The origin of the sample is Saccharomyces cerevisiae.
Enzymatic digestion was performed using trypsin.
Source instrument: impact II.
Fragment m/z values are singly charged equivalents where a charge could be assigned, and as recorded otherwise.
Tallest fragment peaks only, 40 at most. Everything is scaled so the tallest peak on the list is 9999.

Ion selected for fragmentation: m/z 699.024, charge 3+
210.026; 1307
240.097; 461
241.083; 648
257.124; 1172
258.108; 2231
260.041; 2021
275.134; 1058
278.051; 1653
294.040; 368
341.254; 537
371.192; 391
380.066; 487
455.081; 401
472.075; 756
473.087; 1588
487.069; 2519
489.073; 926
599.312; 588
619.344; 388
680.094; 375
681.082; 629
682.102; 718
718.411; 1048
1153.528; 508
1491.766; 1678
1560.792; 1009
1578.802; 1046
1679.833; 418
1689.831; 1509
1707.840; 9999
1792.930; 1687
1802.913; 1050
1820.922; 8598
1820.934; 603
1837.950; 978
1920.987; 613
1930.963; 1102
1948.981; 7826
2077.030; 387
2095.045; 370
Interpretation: KLVYDVC(+57.02)SGMKPISELQQ
Probability: 99%
Other possibilities: none in contention
Mods: carbamidomethylation on C7
Elemental formula: C91H151N23O29S2
Theoretical neutral mass: 2094.0489 Da
Backbone bonds with an ion: 9 of 17
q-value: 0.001
Protein's organism: Saccharomyces cerevisiae
Peak annotations:
210.026; 1307 [?]
240.097; 461 [?]
241.083; 648 [?]
257.124; 1172 [y2-H2O]
258.108; 2231 [y2-NH3]
260.041; 2021 [?]
275.134; 1058 [y2]
278.051; 1653 [?]
294.040; 368 [?]
341.254; 537 [b3]
371.192; 391 [y3-NH3]
380.066; 487 [?]
455.081; 401 [?]
472.075; 756 [?]
473.087; 1588 [?]
487.069; 2519 [?]
489.073; 926 [?]
599.312; 588 [?]
619.344; 388 [b5]
680.094; 375 [?]
681.082; 629 [?]
682.102; 718 [?]
718.411; 1048 [b6]
1153.528; 508 [b10]
1491.766; 1678 [b13]
1560.792; 1009 [b14-H2O]
1578.802; 1046 [b14]
1679.833; 418 [?]
1689.831; 1509 [b15-H2O]
1707.840; 9999 [b15]
1792.930; 1687 [a16]
1802.913; 1050 [b16-H2O]
1820.922; 8598 [?]
1820.934; 603 [b16]
1837.950; 978 [?]
1920.987; 613 [a17]
1930.963; 1102 [b17-H2O]
1948.981; 7826 [b17]
2077.030; 387 [?]
2095.045; 370 [precursor]